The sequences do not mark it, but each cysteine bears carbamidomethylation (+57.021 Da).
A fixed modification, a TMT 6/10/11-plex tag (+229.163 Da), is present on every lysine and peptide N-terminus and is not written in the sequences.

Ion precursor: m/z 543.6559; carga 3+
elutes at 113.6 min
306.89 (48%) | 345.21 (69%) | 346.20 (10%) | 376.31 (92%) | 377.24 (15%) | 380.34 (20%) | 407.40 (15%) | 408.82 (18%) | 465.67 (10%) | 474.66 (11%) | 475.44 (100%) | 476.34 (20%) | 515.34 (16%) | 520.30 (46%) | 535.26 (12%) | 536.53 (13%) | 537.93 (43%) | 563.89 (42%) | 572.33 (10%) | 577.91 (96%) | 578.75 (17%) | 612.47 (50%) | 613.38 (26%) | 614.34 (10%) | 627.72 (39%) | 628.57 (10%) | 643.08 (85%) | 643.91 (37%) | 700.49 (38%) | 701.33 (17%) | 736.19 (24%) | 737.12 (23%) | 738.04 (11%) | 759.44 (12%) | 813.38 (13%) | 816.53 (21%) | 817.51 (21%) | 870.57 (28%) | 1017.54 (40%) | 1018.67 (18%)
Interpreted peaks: 475.44 -> y2; 577.91 -> b9^2+; 376.31 -> y1; 643.08 -> y10^2+; 345.21 -> b1; 612.47 -> y3; 306.89 -> y3^2+; 537.93 -> parent-18^3+; 1017.54 -> b8; 627.72 -> b10^2+; 700.49 -> b5; 870.57 -> b7; 613.38 -> y3 isotope; 816.53 -> y5; 380.34 -> y4^2+; 476.34 -> y2 isotope; 408.82 -> y5^2+; 1018.67 -> b8 isotope; 701.33 -> b5 isotope; 515.34 -> b3; 377.24 -> y1 isotope; 407.40 -> b6^2+; 813.38 -> b6; 759.44 -> y4; 572.33 -> b4; 465.67 -> y6^2+
First choice: N[Deamidated]GLGQLGFHVK
ID confidence: 0.99
Alternatives: nothing close
Elemental formula: C69[13C]8H123N17[15N]2O19
Calculated monoisotopic mass: 1627.9452 Da
Precursor mass error: +0.4 ppm
Matched intensity: 77%
From protein: Signal-induced proliferation-associated 1-like protein 3 (SIPA1L3, O60292)
Residues: 972-982
Species: Homo sapiens

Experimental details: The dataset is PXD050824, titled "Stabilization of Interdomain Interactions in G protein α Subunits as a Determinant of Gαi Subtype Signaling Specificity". The biological source of the sample is Homo sapiens. Digestion of the proteins employed trypsin. The instrument in this experiment was Orbitrap Fusion; ions were fragmented by CID. Fragment masses are of low resolution, good to about 0.5 m/z.